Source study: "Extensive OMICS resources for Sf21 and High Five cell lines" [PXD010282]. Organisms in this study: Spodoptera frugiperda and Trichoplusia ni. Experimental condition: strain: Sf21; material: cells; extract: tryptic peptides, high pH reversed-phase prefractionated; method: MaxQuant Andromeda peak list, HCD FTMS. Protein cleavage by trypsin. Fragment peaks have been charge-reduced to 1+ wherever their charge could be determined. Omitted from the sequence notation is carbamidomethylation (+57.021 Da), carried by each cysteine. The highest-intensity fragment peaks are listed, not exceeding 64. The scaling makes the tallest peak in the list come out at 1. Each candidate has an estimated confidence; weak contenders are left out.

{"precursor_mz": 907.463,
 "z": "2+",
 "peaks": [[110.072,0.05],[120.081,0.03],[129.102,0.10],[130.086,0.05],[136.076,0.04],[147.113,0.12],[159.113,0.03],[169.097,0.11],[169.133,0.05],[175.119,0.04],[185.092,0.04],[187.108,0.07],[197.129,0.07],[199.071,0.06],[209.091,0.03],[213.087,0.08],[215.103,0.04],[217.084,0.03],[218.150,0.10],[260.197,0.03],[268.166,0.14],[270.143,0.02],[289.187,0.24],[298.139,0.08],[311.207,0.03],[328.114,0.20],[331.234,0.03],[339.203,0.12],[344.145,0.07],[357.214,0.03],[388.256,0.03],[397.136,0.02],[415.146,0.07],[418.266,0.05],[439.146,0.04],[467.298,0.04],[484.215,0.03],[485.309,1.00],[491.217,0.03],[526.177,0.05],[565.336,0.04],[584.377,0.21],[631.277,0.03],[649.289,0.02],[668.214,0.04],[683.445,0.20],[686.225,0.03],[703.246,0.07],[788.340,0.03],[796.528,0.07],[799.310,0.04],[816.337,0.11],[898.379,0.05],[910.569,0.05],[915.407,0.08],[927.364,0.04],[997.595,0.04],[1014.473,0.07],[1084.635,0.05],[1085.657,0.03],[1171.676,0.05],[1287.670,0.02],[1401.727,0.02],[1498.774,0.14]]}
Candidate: VSEPDDSSSNIVVPVAAK, 99%
Mods: none | Theoretical neutral mass: 1812.9105 Da
Peak assignments: 147.113 is y1, 218.150 is y2, 289.187 is y3, 388.256 is y4, 485.309 is y5, 584.377 is y6, 683.445 is y7, 796.528 is y8, 910.569 is y9, 997.595 is y10, 1084.635 is y11, 1171.676 is y12, 1401.727 is y14, 1498.774 is y15, 187.108 is b2, 129.102 is y1-H2O, 130.086 is y1-NH3, 169.097 is b2-H2O, 298.139 is b3-H2O, 799.310 is b8-H2O, 159.113 is a2, 169.133 is int VP-CO, 185.092 is int PD-CO, 197.129 is int VP, 199.071 is int SE-H2O, 213.087 is int PD, 217.084 is int SE, 268.166 is int PVA, 328.114 is int PDD, 339.203 is int PVAA, 415.146 is int PDDS